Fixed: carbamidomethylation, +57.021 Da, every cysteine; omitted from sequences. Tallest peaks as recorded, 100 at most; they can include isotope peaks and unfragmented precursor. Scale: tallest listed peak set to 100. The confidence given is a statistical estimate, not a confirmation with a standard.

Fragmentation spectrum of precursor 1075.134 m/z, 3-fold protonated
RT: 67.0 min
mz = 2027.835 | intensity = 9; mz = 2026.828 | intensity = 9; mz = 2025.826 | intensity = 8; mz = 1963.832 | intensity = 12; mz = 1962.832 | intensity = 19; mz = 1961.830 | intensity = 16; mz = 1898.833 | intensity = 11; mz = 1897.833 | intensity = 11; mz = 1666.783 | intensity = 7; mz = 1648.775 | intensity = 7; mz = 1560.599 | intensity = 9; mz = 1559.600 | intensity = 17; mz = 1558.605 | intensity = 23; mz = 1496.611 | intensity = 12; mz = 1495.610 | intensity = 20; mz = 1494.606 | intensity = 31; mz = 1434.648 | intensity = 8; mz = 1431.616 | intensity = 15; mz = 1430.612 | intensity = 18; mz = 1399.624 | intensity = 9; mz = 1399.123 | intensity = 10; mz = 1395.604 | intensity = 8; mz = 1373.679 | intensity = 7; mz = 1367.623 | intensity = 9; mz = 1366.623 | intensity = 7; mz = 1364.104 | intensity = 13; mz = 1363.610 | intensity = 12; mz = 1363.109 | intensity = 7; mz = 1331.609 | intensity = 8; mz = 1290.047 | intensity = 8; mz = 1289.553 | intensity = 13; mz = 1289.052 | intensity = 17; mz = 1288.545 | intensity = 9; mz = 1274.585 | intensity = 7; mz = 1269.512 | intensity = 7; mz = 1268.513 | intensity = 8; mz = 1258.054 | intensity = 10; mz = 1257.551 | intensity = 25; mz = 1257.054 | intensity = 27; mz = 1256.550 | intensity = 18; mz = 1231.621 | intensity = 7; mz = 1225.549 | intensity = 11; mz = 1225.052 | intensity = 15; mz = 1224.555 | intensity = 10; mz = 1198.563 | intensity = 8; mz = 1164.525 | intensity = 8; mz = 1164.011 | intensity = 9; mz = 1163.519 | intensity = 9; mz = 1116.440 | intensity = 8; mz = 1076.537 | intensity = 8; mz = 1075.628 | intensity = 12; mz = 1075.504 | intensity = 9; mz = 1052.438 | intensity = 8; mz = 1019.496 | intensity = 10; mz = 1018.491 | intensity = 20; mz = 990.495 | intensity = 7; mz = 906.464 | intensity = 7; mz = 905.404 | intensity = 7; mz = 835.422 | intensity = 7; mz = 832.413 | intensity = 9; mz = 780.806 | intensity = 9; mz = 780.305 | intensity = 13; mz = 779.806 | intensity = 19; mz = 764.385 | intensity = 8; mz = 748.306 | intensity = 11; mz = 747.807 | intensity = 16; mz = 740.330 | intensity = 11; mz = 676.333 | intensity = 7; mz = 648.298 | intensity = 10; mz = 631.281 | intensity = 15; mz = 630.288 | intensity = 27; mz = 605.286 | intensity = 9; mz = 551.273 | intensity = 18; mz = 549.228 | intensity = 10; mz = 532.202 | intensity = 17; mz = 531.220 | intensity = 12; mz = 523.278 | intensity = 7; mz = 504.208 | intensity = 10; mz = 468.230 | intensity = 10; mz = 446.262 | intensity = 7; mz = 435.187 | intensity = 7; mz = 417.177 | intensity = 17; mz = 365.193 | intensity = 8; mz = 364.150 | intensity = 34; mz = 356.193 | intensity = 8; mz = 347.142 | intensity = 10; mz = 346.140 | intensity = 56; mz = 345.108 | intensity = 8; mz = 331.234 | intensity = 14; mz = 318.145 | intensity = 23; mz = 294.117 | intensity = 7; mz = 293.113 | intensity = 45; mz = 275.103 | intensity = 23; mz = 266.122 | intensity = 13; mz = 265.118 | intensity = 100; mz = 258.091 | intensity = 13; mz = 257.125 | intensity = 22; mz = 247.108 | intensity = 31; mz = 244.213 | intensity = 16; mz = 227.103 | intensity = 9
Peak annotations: 331.234 y3 +IAK, 446.262 y4 +D, 740.330 y6 +MM[Dioxidation], 1116.440 y9 +M[Oxidation]ND, 1558.605 y13, 779.806 y13++, 2025.826 y17, 1288.545 y21++, 1430.612 y24++ +ANV, 293.113 b2 +EY, 364.150 b3 +A, 435.187 b4 +A, 549.228 b5 +N, 648.298 b6 +V, 1198.563 b10, 1052.438 y9-CH4SO, 1268.513 y11-CH4SO, 747.807 y13-CH4SO++, 1961.830 y17-CH4SO, 1256.550 y21-CH4SO++, 275.103 b2-H2O, 346.140 b3-H2O, 417.177 b4-H2O, 531.220 b5-H2O, 532.202 b5-NH3, 630.288 b6-H2O, 1648.775 b14-NH3, 1494.606 b25-H2O++, 265.118 a2, 227.103 internal PE, 257.125 internal AAN, 258.091 internal PC, 356.193 internal AANV, 365.193 internal NIH, 468.230 internal PCPL, 551.273 internal WNIH, 266.122 a2 isotope, 294.117 b2 isotope, 347.142 b3-H2O isotope, 748.306 y13-CH4SO++ isotope, 780.305 y13++ isotope, 780.806 y13++ 2nd isotope, 1257.054 y21-CH4SO++ isotope, 1257.551 y21-CH4SO++ 2nd isotope, 1258.054 y21-CH4SO++ 3rd isotope, 1269.512 y11-CH4SO isotope, 1289.052 y21++ isotope, 1289.553 y21++ 2nd isotope, 1290.047 y21++ 3rd isotope, 1559.600 y13 isotope, 1560.599 y13 2nd isotope, 1962.832 y17-CH4SO isotope, 1963.832 y17-CH4SO 2nd isotope, 2026.828 y17 isotope, 2027.835 y17 2nd isotope
Likeliest peptide: EYAANVWNIHPCPLPETDM[Oxidation]NDMM[Dioxidation]DIAK (uncertain, 45%); else EYAANVWNIHPCPLPETDM[Oxidation]NDM[Dioxidation]MDIAK (uncertain, 45%); else something else (outside chance, 10%)

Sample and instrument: Organism(s): Entamoeba histolytica HM-1:IMSS. Sample conditions: strain: HM-1:IMSS; material: trophozoites; genotype: empty vector (pEhEx-HA mock); treatment: DSP crosslinking; medium: BIS medium; extract: anti-HA co-immunoprecipitation eluate. enzyme=trypsin. Instrument for these spectra: Orbitrap Fusion Lumos.